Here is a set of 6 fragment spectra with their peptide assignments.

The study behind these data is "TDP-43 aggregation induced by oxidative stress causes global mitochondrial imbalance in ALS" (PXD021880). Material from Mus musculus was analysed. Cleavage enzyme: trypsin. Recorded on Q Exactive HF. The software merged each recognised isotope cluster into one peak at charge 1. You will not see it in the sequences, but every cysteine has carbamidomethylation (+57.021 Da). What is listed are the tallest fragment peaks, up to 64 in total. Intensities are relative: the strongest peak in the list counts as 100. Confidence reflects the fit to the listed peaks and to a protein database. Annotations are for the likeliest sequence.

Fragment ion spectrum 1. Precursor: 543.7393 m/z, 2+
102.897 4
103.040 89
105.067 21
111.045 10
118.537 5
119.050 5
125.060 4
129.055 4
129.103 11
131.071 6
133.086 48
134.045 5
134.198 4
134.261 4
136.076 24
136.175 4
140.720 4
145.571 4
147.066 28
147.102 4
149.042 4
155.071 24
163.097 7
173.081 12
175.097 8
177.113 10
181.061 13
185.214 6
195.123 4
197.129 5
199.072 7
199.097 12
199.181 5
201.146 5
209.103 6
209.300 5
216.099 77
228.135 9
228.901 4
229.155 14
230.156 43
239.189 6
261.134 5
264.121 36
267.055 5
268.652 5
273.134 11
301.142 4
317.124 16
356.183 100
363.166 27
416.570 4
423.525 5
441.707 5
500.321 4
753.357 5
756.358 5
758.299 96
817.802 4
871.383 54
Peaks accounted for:
m/z 758.299: y5
m/z 871.383: y6
m/z 216.099: b2
m/z 199.072: b2-NH3
m/z 136.076: imm. Y
Potential peptides:
* QSLYCMER | 85%
Modifications: only the fixed ones; Molecular formula: C44H71N13O15S2; Share of listed intensity explained: 27%; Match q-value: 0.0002; Neutral mass: 1085.464 Da

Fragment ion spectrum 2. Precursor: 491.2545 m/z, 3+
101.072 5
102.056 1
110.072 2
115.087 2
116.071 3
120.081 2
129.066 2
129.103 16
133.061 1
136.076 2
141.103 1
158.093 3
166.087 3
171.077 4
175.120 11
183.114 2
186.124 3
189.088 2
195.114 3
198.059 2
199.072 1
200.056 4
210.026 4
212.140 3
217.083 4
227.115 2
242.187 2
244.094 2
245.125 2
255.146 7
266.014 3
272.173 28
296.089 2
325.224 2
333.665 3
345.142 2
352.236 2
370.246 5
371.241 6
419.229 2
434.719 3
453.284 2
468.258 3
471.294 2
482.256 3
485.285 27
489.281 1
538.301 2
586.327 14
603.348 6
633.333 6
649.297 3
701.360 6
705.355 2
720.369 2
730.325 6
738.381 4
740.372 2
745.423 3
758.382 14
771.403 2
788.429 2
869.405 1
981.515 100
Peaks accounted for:
m/z 175.120: y1
m/z 272.173: y2
m/z 371.241: y3
m/z 186.124: y3++
m/z 701.360: y6
m/z 758.382: y7
m/z 242.187: b2
m/z 370.246: b3
m/z 471.294: b4
m/z 586.327: b5
m/z 771.403: b7
m/z 158.093: y1-NH3
m/z 255.146: y2-NH3
m/z 468.258: y4-H2O
m/z 740.372: y7-H2O
m/z 352.236: b3-H2O
m/z 453.284: b4-H2O
m/z 345.142: internal-QTD
m/z 101.072: imm. Q
Potential peptides:
* KIQTDQGNTDVPR | 99%
Modifications: none; Molecular formula: C60H102N20O23; Share of listed intensity explained: 32%; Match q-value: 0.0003; Neutral mass: 1470.742 Da

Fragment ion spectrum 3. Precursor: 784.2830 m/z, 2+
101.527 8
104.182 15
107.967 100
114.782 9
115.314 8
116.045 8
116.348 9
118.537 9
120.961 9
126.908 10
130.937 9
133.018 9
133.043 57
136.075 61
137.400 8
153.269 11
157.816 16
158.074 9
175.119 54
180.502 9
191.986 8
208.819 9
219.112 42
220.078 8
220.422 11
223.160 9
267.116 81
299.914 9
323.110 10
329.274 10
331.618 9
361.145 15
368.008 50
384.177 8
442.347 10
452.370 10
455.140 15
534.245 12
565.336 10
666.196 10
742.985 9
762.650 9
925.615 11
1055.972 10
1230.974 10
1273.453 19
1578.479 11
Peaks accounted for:
m/z 175.119: y1
m/z 534.245: y5
m/z 1273.453: y11
m/z 455.140: b3
m/z 267.116: a2
m/z 133.043: imm. C(cam)
m/z 136.075: imm. Y
Potential peptides:
* YMCNSSCMGGMNR | 90%
Modifications: only the fixed ones; Molecular formula: C58H94N20O21S5; Share of listed intensity explained: 35%; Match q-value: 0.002; Neutral mass: 1566.551 Da

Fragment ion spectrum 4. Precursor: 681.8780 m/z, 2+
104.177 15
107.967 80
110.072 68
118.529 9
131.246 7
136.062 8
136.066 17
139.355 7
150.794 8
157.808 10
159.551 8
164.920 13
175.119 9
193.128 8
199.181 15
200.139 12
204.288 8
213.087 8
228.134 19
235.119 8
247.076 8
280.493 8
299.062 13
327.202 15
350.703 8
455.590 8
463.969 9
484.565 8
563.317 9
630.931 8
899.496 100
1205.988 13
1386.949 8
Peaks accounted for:
m/z 175.119: y1
m/z 899.496: y8
m/z 228.134: b2
m/z 327.202: b3
m/z 200.139: a2
m/z 235.119: internal-HP
m/z 110.072: imm. H
Potential peptides:
* NLVHPTQLTSPR | 90%
Modifications: none; Molecular formula: C59H99N19O18; Share of listed intensity explained: 42%; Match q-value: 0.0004; Neutral mass: 1361.741 Da

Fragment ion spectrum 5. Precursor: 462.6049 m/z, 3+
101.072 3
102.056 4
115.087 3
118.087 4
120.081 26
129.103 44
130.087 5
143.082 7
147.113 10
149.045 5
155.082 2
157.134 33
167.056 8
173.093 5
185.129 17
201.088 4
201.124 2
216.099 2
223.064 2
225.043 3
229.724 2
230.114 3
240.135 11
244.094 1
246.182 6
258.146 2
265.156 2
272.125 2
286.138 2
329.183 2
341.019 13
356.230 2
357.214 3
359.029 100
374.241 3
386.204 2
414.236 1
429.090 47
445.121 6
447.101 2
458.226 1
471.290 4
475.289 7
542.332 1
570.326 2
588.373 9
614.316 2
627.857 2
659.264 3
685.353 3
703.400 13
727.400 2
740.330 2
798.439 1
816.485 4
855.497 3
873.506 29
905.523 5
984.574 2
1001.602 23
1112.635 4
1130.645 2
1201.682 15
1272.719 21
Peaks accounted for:
m/z 147.113: y1
m/z 246.182: y2
m/z 374.241: y3
m/z 475.289: y4
m/z 588.373: y5
m/z 703.400: y6
m/z 816.485: y7
m/z 873.506: y8
m/z 1001.602: y9
m/z 1130.645: y10
m/z 1201.682: y11
m/z 1272.719: y12
m/z 185.129: b2
m/z 570.326: b6
m/z 798.439: b8
m/z 129.103: y1-H2O
m/z 130.087: y1-NH3
m/z 356.230: y3-H2O
m/z 357.214: y3-NH3
m/z 855.497: y8-H2O
m/z 984.574: y9-NH3
m/z 1112.635: y10-H2O
m/z 627.857: y12-H2O++
m/z 157.134: a2
m/z 542.332: a6
m/z 272.125: internal-AAE
m/z 286.138: internal-GID
m/z 329.183: internal-AEK
m/z 386.204: internal-AEKG
m/z 414.236: internal-KGID
m/z 458.226: internal-DLTQ
m/z 101.072: imm. Q
m/z 102.056: imm. E
Potential peptides:
* LAAEKGIDLTQVK | 99%
Modifications: none; Molecular formula: C61H108N16O20; Share of listed intensity explained: 50%; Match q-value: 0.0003; Neutral mass: 1384.793 Da

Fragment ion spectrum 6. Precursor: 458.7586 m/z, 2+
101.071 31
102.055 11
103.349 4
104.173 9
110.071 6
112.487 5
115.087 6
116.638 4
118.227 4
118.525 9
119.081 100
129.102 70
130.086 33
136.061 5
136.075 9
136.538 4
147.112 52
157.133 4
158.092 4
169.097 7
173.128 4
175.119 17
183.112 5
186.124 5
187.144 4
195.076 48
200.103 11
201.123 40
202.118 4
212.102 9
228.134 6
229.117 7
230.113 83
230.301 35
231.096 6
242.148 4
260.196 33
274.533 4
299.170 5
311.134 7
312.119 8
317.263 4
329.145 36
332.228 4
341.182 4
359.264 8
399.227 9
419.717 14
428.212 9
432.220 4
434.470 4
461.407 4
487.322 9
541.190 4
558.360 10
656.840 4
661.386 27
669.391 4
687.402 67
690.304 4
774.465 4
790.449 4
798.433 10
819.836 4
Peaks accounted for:
m/z 147.112: y1
m/z 260.196: y2
m/z 359.264: y3
m/z 487.322: y4
m/z 558.360: y5
m/z 687.402: y6
m/z 230.113: b2
m/z 129.102: y1-H2O
m/z 130.086: y1-NH3
m/z 669.391: y6-H2O
m/z 798.433: y7-NH3
m/z 399.227: y7-H2O++
m/z 212.102: b2-H2O
m/z 202.118: a2
m/z 299.170: internal-AQV
m/z 311.134: internal-QEA-H2O
m/z 329.145: internal-QEA
m/z 428.212: internal-EAQV
m/z 101.071: imm. Q
m/z 102.055: imm. E
Potential peptides:
* TQEAQVLK | 99%
Modifications: none; Molecular formula: C39H69N11O14; Share of listed intensity explained: 51%; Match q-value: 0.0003; Neutral mass: 915.503 Da